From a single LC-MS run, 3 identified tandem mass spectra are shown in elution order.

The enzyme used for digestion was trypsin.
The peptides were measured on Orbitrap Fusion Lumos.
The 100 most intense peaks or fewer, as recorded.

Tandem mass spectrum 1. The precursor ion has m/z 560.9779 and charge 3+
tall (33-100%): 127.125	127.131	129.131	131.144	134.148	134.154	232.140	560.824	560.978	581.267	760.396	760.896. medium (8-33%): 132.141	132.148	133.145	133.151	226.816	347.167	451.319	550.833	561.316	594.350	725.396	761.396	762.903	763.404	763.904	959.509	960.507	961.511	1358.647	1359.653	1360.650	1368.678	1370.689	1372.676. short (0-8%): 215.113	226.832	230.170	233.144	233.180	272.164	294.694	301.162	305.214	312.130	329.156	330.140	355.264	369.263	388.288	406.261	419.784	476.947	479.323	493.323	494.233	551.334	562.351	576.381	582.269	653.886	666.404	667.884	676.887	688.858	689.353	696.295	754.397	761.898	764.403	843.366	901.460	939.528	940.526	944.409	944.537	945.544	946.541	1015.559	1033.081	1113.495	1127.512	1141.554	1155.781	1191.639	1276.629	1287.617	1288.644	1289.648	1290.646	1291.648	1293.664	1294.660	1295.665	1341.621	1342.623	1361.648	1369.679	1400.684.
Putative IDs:
#1 [TMTpro]-K[TMTpro]TFDSFN[Deamidated]GR 0.99
Chemical formula: C63[13C]14H119N15[15N]4O22
Bonds covered: 7 of 8
Protein match: Dihydrofolate reductase (folA, Q6MID1)
Location: 46-54
Order not fixed by the main ion series: G8-R9
Marked peaks:
y2 232.140
tag reporter 134.154
tag reporter 129.131
precursor(3+) 560.978
tag reporter 127.125
tag reporter 127.131
tag reporter 134.148
y5 581.267
tag reporter 131.144
tag reporter 132.148
tag reporter 132.141
tag reporter 133.151
tag reporter 133.145
y3 347.167
precursor(3+) M+1 561.316
b7(2+) 725.396
b4(2+) 550.833
b5(2+) 594.350
intact tag 305.214
y3-17 330.140
y3-18 329.156
y5 M+1 582.269
y8 944.409
b4(2+) M+1 551.334
y2-17 215.113
b1(2+) 369.263
b6(2+) 667.884
y2 M+1 233.144
y6 696.295
b2(2+) 419.784
b3(2+) 493.323
y4 494.233
y7 843.366

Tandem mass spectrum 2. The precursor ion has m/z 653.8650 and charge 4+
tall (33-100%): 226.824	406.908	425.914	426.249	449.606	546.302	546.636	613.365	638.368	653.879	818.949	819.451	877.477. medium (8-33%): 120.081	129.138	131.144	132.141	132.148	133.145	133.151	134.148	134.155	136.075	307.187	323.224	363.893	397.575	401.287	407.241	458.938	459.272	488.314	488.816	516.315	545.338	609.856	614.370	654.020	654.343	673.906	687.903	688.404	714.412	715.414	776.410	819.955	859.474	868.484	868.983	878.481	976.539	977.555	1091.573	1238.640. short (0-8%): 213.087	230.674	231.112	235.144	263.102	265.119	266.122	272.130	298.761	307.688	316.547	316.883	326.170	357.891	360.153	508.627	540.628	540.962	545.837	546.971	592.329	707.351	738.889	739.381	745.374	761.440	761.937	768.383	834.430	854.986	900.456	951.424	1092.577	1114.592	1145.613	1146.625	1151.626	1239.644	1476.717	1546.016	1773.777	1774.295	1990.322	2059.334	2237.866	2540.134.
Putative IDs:
#1 [TMTpro]-K[TMTpro]THNQ[Deamidated]GVFDVYTPDILR 0.95
Chemical formula: C106[13C]14H188N26[15N]4O34
Bonds covered: 12 of 16
Order not fixed by the main ion series: K1-H3, I15-R17
Marked peaks:
b6(3+) 425.914
b9(2+) 818.949
y5 613.365
b6(3+) M+1 426.249
b9(3+) 546.302
y7 877.477
b9(2+) M+1 819.451
b6(2+) 638.368
b5(3+) 406.908
b9(3+) M+1 546.636
y6 714.412
y3 401.287
b7(3+) 458.938
b3(2+) 488.314
y7 M+1 878.481
b7(2+) M+1 688.404
tag reporter 131.144
y5 M+1 614.370
b7(2+) 687.903
tag reporter 134.148
tag reporter 133.145
tag reporter 133.151
Imm-Y 136.075
tag reporter 132.141
tag reporter 132.148
b5(2+) 609.856
y5(2+) 307.187
tag reporter 134.155
Imm-F 120.081
b3(2+) M+1 488.816
b4(3+) 363.893
tag reporter 129.138
y9 1091.573
b4(2+) 545.338
b9(2+) M+2 819.955
b5(3+) M+1 407.241
b7(3+) M+1 459.272
y7-18 859.474
y6 M+1 715.414
y4 516.315
y10 1238.640
b10(2+) 868.484
b10(2+) M+1 868.983
y8 976.539
y9 M+1 1092.577
int. PDI 326.170
b9(3+) M+2 546.971
b8(2+) 761.440
y10 M+1 1239.644
int. FD 263.102
b4(2+) M+1 545.837
b8(2+) M+1 761.937
y5(2+) M+1 307.688
int. PD 213.087
int. YT 265.119

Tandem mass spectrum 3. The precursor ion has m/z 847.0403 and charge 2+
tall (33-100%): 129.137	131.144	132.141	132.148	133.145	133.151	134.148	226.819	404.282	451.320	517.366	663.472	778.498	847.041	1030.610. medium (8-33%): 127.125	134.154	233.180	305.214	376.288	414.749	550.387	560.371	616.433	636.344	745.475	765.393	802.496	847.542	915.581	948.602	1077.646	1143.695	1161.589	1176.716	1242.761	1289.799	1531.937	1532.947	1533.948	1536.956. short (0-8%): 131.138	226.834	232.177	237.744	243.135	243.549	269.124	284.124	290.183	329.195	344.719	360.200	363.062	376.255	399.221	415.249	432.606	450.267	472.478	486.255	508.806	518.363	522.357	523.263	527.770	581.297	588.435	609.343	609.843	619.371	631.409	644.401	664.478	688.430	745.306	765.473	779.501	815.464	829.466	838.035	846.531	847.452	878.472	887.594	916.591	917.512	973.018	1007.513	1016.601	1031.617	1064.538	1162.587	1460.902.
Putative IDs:
#1 [TMTpro]-VIVEGIN[Deamidated]LVK[TMTpro] 0.99
Chemical formula: C66[13C]14H139N13[15N]4O21
Bonds covered: 9 of 9
Order not fixed by the main ion series: none
Marked peaks:
precursor(2+) 847.041
b1 404.282
tag reporter 133.145
y1 451.320
y3 663.472
tag reporter 132.141
tag reporter 134.148
y4 778.498
tag reporter 133.151
tag reporter 131.144
b2 517.366
tag reporter 132.148
tag reporter 129.137
b7 1030.610
b4 745.475
b5 802.496
tag reporter 134.154
b3 616.433
y2 550.387
a1 376.288
y6 948.602
precursor(2+) M+1 847.542
b6 915.581
y9 1289.799
intact tag 305.214
y7 1077.646
b8 1143.695
y8 1176.716
b9 1242.761
tag reporter 127.125
precursor-18(2+) 838.035
y4 M+1 779.501
tag reporter 131.138
y3 M+1 664.478
b6 M+1 916.591
int. IVEG 399.221
b7 M+1 1031.617
a3 588.435